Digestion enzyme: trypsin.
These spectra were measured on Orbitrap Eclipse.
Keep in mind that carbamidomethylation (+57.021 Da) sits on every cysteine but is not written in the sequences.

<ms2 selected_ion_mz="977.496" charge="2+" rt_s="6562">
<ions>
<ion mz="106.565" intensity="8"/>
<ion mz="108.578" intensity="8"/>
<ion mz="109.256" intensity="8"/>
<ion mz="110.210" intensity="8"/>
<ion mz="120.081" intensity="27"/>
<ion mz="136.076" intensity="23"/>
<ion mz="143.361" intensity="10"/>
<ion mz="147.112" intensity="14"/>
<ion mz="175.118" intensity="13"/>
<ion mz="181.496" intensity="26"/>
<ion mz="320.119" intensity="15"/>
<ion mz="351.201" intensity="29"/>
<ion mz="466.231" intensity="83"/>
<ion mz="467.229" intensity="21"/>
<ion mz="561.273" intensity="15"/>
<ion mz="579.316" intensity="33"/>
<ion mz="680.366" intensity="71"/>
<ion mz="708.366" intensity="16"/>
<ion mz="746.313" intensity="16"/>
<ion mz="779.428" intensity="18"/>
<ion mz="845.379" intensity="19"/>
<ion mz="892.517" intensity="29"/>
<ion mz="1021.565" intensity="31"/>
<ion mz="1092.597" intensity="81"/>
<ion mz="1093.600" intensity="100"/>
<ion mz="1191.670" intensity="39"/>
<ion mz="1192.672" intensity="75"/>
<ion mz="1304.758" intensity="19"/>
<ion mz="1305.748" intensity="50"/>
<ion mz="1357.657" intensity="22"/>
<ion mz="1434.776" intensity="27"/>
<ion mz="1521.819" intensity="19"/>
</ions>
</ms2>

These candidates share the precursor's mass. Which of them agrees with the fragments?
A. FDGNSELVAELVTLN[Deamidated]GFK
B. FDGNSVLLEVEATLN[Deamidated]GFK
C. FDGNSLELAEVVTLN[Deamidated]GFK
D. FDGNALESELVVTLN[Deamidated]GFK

A, which is FDGNSELVAELVTLN[Deamidated]GFK. b and y ion matches: 12 for A, 6 for B, 8 for C and 7 for D.

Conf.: 99%
Fragment matches: 120.08 -> imm F, 147.11 -> y1+, 320.12 -> b3+, 351.20 -> y3+, 466.23 -> y4+, 579.32 -> y5+, 680.37 -> y6+, 746.31 -> b7-NH3+, 779.43 -> y7+, 845.38 -> b8-NH3+, 892.52 -> y8+, 1021.57 -> y9+, 1092.60 -> y10+, 1093.60 -> y10+ M+1, 1191.67 -> y11+, 1304.76 -> y12+, 1357.66 -> b13-H2O+